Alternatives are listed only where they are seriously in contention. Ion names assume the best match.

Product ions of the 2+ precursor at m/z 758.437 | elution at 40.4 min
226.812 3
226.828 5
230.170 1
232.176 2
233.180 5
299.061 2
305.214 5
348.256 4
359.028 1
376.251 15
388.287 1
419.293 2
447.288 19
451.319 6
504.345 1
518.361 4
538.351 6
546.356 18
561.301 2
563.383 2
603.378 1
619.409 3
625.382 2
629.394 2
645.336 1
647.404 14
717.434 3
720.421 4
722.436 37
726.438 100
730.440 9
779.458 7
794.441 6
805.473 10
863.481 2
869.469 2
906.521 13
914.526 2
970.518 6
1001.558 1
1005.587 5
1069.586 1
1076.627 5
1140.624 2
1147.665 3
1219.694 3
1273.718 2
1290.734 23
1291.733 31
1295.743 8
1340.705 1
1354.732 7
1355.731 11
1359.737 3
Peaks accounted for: 451.319 y1 +K[TMTpro] | 538.351 y2 +S | 625.382 y3 +S | 722.436 y4 +P | 869.469 y5 +M[Oxidation] | 970.518 y6 +T | 1069.586 y7 +V | 1140.624 y8 +A | 376.251 b1 +[TMTpro]-A | 447.288 b2 +A | 546.356 b3 +V | 647.404 b4 +T | 794.441 b5 +M[Oxidation] | 805.473 y5-CH4SO | 906.521 y6-CH4SO | 1005.587 y7-CH4SO | 1076.627 y8-CH4SO | 629.394 b4-H2O | 730.440 b5-CH4SO | 914.526 b7-CH4SO | 1001.558 b8-CH4SO | 348.256 a1 | 419.293 a2 | 518.361 a3 | 619.409 a4 | 726.438 prec-CH4SO++ | 305.214 cleaved tag
Best match: [TMTpro]-AAVTM[Oxidation]PSSK[TMTpro] (confidence 99%)
Elemental formula: C53[13C]14H116N12[15N]4O20S; Calculated mass: 1514.8624 Da; Matched intensity: 69%; Cleavages seen: 8 of 8; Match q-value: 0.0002; Observed mass: 1514.859 Da; Stretches of unproven order: none

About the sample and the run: Digested with trypsin. Spectra from Orbitrap Fusion Lumos.